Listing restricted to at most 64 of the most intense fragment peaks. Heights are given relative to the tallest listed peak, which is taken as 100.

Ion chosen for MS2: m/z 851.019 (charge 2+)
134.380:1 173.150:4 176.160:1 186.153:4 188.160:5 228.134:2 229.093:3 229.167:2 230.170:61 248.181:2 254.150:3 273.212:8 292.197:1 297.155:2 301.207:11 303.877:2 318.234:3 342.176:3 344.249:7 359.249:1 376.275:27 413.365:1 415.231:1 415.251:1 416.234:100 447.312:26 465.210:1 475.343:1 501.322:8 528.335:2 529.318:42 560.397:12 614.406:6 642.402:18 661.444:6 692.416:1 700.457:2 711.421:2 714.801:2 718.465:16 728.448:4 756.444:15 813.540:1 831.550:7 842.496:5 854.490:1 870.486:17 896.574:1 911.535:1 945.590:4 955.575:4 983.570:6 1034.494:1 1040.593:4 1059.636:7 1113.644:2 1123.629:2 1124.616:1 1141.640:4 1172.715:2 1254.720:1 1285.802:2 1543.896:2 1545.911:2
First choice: (tmt)-ADLINNLGTIAK(tmt)
Reliability: high, 99%
Close rivals: none
Modified residues: a TMT 6/10/11-plex tag on the N-terminus and a TMT 6/10/11-plex tag on K12
Formula: C70[13C]8H135N17[15N]2O22
Calculated monoisotopic mass: 1700.0238 Da
Intensity explained: 89%
Measured neutral mass: 1700.023 Da
Order not shown by the fragments: none
Fragment matches:
228.134  internal IN
229.093  internal NN
230.170  intact tag
273.212  a1
301.207  b1
342.176  internal INN
359.249  y1-NH3
376.275  y1
416.234  b2
447.312  y2
501.322  a3
529.318  b3
560.397  y3
614.406  a4
642.402  b4
661.444  y4
700.457  y5-H2O
718.465  y5
728.448  a5
756.444  b5
813.540  y6-H2O
831.550  y6
842.496  a6
870.486  b6
945.590  y7
955.575  a7
983.570  b7
1040.593  b8
1059.636  y8
1113.644  a9
1123.629  b9-H2O
1124.616  b9-NH3
1141.640  b9
1172.715  y9
1254.720  b10
1285.802  y10

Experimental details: The protease used was trypsin. Data were collected on Q Exactive HF. Peaks come from MaxQuant's processed lists, in which most multiply charged fragments are given as 1+.